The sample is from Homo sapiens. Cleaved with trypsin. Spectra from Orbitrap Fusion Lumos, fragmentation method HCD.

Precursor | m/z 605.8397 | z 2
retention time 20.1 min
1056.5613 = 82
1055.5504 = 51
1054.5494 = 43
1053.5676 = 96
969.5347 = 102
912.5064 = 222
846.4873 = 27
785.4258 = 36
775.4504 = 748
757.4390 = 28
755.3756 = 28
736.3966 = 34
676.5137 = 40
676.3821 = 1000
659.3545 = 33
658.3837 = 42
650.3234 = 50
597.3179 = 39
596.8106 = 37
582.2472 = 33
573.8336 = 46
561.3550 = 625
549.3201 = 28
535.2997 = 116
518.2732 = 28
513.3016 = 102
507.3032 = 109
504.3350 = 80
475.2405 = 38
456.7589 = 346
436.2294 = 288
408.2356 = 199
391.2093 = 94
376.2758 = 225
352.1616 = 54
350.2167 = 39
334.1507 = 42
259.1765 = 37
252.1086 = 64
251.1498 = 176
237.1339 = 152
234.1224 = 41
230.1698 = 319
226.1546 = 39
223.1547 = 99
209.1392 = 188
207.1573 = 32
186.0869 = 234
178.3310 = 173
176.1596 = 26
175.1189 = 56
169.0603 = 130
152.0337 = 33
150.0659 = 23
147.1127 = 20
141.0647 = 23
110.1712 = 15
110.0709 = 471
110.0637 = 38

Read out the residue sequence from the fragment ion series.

Precursor (2+) at m/z 605.8397: neutral mass 1209.665 Da.

Reading from the C-terminal end, the y series starts at water plus a proton (19.018):
y1 376.2758: +357.2580 = K(+229.16)
y2 504.3350: +128.0592 = Q
y3 561.3550: +57.0200 = G
y4 676.3821: +115.0271 = D
y5 775.4504: +99.0683 = V
y6 912.5064: +137.0560 = H
Subtracting the last y ion from MH+: 298.17 = residues not identified by this step

With a proton (1.007) as the starting point, the b ladder from the N-terminus reads:
b2 186.0869: +185.0796 = maybe A + N, or G + Q; order not shown
b4 436.2294: +250.1425 = maybe H + L/I; order not shown
b5 535.2997: +99.0703 = V
b6 650.3234: +115.0237 = D
Last b ion to whole peptide (MH+, less water): 542.34 = residues not identified by this step

From b 186.0869, y 912.5064 and the neutral mass: 113.09 = L/I

These singly charged ions give only part of the sequence: [185.0796]LHVDGQK[TMT6plex]. I and L are not distinguished.

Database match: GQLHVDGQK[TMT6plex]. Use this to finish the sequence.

185.0796: GQ, 185.080 by calculation
Its calculated mass is 1209.667 Da, and the precursor gives 1209.665.

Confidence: firm
Peak labels:
* 110.07 = immonium H
* 169.06 = b2-NH3
* 186.09 = b2
* 209.14 = int HV-CO
* 223.15 = int LH-CO
* 230.17 = whole tag
* 237.13 = int HV
* 251.15 = int LH
* 350.22 = int LHV
* 352.16 = int HVD
* 376.28 = y1
* 408.24 = a4
* 436.23 = b4
* 456.76 = y6^2
* 504.34 = y2
* 507.30 = a5
* 513.30 = y7^2
* 518.27 = b5-NH3
* 535.30 = b5
* 561.36 = y3
* 650.32 = b6
* 659.35 = y4-NH3
* 676.38 = y4
* 757.44 = y5-H2O
* 775.45 = y5
* 912.51 = y6